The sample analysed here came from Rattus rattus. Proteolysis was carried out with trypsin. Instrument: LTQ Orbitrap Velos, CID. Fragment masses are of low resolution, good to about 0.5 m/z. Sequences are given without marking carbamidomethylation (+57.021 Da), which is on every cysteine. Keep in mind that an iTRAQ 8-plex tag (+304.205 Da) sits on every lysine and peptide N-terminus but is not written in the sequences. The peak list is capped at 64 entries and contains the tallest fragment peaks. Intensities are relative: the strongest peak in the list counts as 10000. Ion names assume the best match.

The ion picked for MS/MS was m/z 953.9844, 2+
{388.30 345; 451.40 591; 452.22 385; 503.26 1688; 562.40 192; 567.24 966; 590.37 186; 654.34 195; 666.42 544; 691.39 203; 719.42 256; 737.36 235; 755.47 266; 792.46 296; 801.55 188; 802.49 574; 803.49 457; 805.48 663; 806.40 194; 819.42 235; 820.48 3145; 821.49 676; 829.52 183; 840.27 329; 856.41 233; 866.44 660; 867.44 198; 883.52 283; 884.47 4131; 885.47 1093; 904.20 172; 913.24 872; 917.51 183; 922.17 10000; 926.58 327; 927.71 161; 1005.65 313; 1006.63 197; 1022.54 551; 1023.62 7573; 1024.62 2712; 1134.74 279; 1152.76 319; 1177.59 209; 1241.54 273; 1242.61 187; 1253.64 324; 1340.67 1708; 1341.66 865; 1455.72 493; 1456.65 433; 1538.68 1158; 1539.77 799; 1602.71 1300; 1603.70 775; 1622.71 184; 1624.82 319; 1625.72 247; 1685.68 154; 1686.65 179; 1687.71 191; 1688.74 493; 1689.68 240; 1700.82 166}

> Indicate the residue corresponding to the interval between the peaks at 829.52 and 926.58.
Gap: 97.06 | Match: proline (P) | Residue mass: 97.05

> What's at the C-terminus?
Residue: lysine (K).

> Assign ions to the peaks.
451.40  y1
666.42  y3
829.52  y4
926.58  y5
1023.62  y6
1152.76  y7
1253.64  y8
1340.67  y9
1455.72  y10
452.22  b1
567.24  b2
654.34  b3
755.47  b4
884.47  b5
1241.54  b8
1456.65  b10
562.40  y2-NH3
1005.65  y6-H2O
503.26  y6-H2O 2+
1134.74  y7-H2O
719.42  y10-H2O 2+
737.36  b4-H2O
866.44  b5-H2O
856.41  a5
867.44  b5-H2O 13C
885.47  b5 13C
927.71  y5 13C
1024.62  y6 13C
1242.61  b8 13C
1341.66  y9 13C

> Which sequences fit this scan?
M[Oxidation]DSTEPPYSQK [high]

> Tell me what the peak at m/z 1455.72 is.
The signal at m/z 1455.72 corresponds to y10, namely the last 10 residues (DSTEPPYSQK), charge 1+.

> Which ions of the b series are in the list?
b1, b2, b3, b4, b5, b8 and b10.